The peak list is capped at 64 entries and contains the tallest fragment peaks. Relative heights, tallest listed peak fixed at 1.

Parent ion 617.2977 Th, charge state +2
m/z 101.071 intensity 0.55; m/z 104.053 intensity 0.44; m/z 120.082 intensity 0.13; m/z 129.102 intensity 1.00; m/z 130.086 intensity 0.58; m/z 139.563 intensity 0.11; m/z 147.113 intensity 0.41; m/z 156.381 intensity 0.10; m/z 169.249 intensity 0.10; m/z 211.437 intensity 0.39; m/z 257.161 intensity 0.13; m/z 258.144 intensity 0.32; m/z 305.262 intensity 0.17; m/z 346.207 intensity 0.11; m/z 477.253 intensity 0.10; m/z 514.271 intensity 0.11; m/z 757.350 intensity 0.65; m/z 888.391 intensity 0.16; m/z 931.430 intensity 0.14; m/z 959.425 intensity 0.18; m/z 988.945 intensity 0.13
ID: DRELQDMAQK
Probability: 99%
Monoisotopic mass: 1232.5819 Da; Mass error: -0.9 ppm; Intensity explained: 81%; Bond coverage: 5 of 9; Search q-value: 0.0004; Species: Cupriavidus necator
Marked peaks:
m/z 101.071 intensity 0.55 ion Q immonium; m/z 104.053 intensity 0.44 ion M immonium; m/z 120.082 intensity 0.13 ion ?; m/z 129.102 intensity 1.00 ion y1-H2O; m/z 130.086 intensity 0.58 ion y1-NH3; m/z 139.563 intensity 0.11 ion ?; m/z 147.113 intensity 0.41 ion y1; m/z 156.381 intensity 0.10 ion ?; m/z 169.249 intensity 0.10 ion ?; m/z 211.437 intensity 0.39 ion ?; m/z 257.161 intensity 0.13 ion y2-H2O; m/z 258.144 intensity 0.32 ion y2-NH3; m/z 305.262 intensity 0.17 ion ?; m/z 346.207 intensity 0.11 ion y3; m/z 477.253 intensity 0.10 ion y4; m/z 514.271 intensity 0.11 ion b4; m/z 757.350 intensity 0.65 ion b6; m/z 888.391 intensity 0.16 ion b7; m/z 931.430 intensity 0.14 ion a8; m/z 959.425 intensity 0.18 ion b8; m/z 988.945 intensity 0.13 ion ?

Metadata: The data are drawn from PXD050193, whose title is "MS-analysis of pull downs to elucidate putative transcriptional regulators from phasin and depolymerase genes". Taxon: Cupriavidus necator H16. Cleavage enzyme: trypsin. The measurements were made on Q Exactive HF. Fragments with a clear isotope pattern were recalculated as singly charged ions.